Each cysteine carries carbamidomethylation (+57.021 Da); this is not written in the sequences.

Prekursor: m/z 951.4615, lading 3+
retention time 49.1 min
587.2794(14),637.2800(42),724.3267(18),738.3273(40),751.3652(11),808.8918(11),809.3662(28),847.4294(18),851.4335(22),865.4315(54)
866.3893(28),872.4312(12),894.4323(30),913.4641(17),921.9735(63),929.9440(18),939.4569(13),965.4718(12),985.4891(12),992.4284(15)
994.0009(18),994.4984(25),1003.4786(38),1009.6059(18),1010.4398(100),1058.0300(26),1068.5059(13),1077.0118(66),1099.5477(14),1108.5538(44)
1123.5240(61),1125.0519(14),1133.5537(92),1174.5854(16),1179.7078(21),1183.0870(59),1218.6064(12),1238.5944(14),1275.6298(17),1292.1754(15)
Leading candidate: SSQNAVLFFDEIHQIIGSGATGSDSGSK (confidence 99%)
Elemental formula: C122H190N34O45
Theoretical neutral mass: 2851.3624 Da
Intensity explained: 85%
Backbone bonds with an ion: 16 of 27
Protein match: ATP-dependent Clp protease ATP-binding subunit ClpL (clpL, Q99R88)
Protein positions: 188-215
Species: Staphylococcus aureus
Neutral mass: 2851.363 Da
Assignments:
637.2800,y7
738.3273,y8 +T
809.3662,y9 +A
866.3893,y10 +G
1010.4398,y12 +GS
1123.5240,y13 +I
751.3652,y16++ +HQI
872.4312,y18++ +EI
929.9440,y19++ +D
1003.4786,y20++ +F
1077.0118,y21++ +F
1133.5537,y22++ +L
1183.0870,y23++ +V
1218.6064,y24++ +A
1275.6298,y25++ +N
587.2794,b6
847.4294,b8 +LF
994.4984,b9 +F
808.8918,b14++
865.4315,b15++ +I
921.9735,b16++ +I
994.0009,b18++ +GS
1058.0300,b20++ +GA
1108.5538,b21++ +T
992.4284,y12-H2O
1068.5059,y21-NH3++
1174.5854,y23-NH3++
913.4641,b16-NH3++
985.4891,b18-NH3++
1099.5477,b21-H2O++

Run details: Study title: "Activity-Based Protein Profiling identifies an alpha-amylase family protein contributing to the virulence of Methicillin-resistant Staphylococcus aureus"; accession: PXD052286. The sample was taken from Staphylococcus aureus. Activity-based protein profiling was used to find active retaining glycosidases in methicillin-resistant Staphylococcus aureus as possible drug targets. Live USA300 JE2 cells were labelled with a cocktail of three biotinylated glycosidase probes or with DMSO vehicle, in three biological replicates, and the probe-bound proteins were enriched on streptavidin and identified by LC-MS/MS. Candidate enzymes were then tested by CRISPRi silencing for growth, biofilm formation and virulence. Sample conditions: strain: USA300 JE2; material: cells; medium: tryptic soy agar with 100 mM MgCl2; time: 24 h growth; extract: streptavidin enrichment of probe-labelled proteins. Proteins were cut into peptides with trypsin. Acquisition details: instrument LTQ Orbitrap, fragmentation CID.